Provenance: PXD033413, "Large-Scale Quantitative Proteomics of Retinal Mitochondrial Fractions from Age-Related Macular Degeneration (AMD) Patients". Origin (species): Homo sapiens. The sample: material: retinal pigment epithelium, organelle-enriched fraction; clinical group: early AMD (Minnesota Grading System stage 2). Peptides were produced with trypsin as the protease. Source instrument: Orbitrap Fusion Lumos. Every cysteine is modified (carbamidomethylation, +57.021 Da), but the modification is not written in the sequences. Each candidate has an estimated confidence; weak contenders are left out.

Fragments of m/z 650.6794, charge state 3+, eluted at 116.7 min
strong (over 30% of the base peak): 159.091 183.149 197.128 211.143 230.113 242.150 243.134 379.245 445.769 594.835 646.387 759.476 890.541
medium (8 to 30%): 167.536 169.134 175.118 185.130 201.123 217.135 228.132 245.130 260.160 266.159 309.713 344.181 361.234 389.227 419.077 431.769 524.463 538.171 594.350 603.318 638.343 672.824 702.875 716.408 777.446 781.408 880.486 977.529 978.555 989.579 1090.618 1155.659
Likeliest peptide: HKIPVMALVGNDAGWTQI
Probability correct: 0.90
Molecular formula: C88H140N24O24S; Mass error: -1.5 ppm; Explained intensity: 41%; Bond coverage: 7 of 17; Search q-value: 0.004; Protein match: 2-hydroxyacyl-CoA lyase 2 (ILVBL, A1L0T0); Position in protein: 537-554; Order not shown by the fragments: H1-K2, P4-A7, G10-D12, A13-T16, Q17-I18
Fragment assignments: immonium W 159.091 | y2-H2O 242.150 | y2-NH3 243.134 | y2 260.160 | b2 266.159 | y3-NH3 344.181 | b3-H2O 361.234 | b3 379.245 | b7²⁺ 389.227 | b8²⁺ 445.769 | b12²⁺ 638.343 | b7 777.446 | b8 890.541 | b9 989.579